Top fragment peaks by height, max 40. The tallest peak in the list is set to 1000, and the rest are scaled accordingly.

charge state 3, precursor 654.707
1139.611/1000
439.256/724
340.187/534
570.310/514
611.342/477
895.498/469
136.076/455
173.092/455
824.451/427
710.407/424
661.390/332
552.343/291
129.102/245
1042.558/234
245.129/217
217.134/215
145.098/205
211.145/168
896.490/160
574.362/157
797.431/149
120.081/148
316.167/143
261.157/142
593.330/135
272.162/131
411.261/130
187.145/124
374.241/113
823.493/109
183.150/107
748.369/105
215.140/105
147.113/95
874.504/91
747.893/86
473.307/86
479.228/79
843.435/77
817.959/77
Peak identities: y1 = 147.11; y2 = 261.16; y3 = 374.24; y4 = 473.31; y5 = 574.36; y6 = 661.39; y7 = 824.45; y8 = 895.50; y9 = 1042.56; y10 = 1139.61; y10 2+ = 570.31; b2 = 173.09; b3 = 272.16; b6 = 611.34; b7 = 710.41; b8 = 823.49; y1-H2O = 129.10; b6-H2O = 593.33; a2 = 145.10; int(PL-CO) = 183.15; int(PL) = 211.15; int(PF-CO) = 217.13; int(PF) = 245.13; int(PFA) = 316.17; int(PLE) = 340.19; int(VPLE) = 439.26; int(PFAY) = 479.23; int(PLEVI) = 552.34; immonium F = 120.08; immonium Y = 136.08
Match: TAVPLEVIPFAYSTVLNK (confidence 99%)
Chemical formula: C93H148N20O26 | Bonds covered: 14 of 17 | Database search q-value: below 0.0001 | From protein: Ribose-5-phosphate isomerase A (rpiA, Q6LY04) | Protein positions: 146-163 | Order not fixed by the main ion series: T1-A2, P4-E6

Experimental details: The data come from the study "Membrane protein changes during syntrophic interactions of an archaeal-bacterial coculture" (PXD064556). Species listed for the study: Nitratidesulfovibrio vulgaris str. Hildenborough and Methanococcus maripaludis S2. Conditions of this sample: treatment: monoculture; material: whole cells; medium: CCMA medium, anaerobic, 37 °C; time: stationary phase. Cleavage enzyme: trypsin. Spectra were recorded on Orbitrap Exploris 480 using HCD fragmentation.